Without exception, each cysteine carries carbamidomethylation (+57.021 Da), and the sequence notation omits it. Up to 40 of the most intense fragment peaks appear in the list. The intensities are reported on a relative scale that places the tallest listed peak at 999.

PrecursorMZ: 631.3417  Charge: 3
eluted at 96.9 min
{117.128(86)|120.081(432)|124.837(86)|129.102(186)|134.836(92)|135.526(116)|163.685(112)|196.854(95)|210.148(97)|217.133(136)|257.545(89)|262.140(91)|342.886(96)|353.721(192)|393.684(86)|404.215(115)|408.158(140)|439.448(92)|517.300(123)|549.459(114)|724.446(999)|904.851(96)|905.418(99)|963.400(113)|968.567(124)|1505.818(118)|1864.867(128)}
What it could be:
1. QVRILNPFFMEIAADK (0.90)
Mods: none; Formula: C87H138N22O23S; Calculated monoisotopic mass: 1891.0026 Da; Precursor mass error: +0.4 ppm; Bond coverage: 5 of 15; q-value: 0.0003; Organism: Mus musculus; Neutral mass: 1891.003 Da; Residues whose order the peaks leave open: Q1-N6, P7-F8, F9-E11, D15-K16
Peak identities:
mz,ion
262.14,y2
404.22,y4
517.30,y5
724.45,b6
968.57,b8
129.10,y1-18
353.72,b6-18(2+)
408.16,internal FME
120.08,immonium F

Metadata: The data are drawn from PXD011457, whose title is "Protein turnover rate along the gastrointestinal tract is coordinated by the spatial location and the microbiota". The sample was taken from Mus musculus. Recorded for this sample: fraction: SAX fraction pH 3. Enzyme: trypsin. Fragmentation by HCD.